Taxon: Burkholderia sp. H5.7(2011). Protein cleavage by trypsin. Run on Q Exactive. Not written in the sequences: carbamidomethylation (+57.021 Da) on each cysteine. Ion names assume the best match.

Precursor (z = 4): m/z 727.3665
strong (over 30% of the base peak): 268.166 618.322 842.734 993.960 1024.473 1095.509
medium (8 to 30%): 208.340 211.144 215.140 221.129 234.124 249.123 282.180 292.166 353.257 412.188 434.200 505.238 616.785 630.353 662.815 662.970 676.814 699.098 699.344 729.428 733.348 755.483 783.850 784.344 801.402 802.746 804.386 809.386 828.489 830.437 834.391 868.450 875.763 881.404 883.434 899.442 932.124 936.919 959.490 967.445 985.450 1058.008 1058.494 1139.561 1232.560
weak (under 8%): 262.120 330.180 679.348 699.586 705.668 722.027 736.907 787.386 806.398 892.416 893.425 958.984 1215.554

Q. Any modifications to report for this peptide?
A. The answer is no.

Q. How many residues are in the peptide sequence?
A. It has 27 residues.

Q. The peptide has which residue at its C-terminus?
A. Arginine (R).

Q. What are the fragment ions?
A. 211.14: b2, 221.13: internal TF-CO, 249.12: internal TF, 268.17: internal PAV, 282.18: b3, 292.17: internal YK, 412.19: internal TFY, 434.20: y4, 505.24: y5, 616.79: y12++, 618.32: y6, 662.97: y19+++, 679.35: internal PAVTFY, 705.67: y20+++, 733.35: y7, 801.40: b22+++, 804.39: y8, 842.73: y23+++, 875.76: y24+++, 881.40: y17++, 899.44: y25+++, 936.92: y18-NH3++, 967.45: y9, 985.45: y19-NH3++, 993.96: y19++, 1024.47: y10, 1058.01: y20++, 1095.51: y11, 1232.56: y12

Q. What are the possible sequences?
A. {"LPAVTFYKPQGNLNMHAGYADIASGDR": "99%"}

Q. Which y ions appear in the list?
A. y4, y5, y6, y7, y8, y9, y10, y11, y12, y17, y19, y20, y23, y24 and y25.

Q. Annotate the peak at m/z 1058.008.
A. The identity of the m/z 1058.008 peak is y20++: the last 20 residues (KPQGNLNMHAGYADIASGDR), charge 2+.

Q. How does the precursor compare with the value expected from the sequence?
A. Since the calculated m/z is 727.3618, the error works out to +6.5 ppm.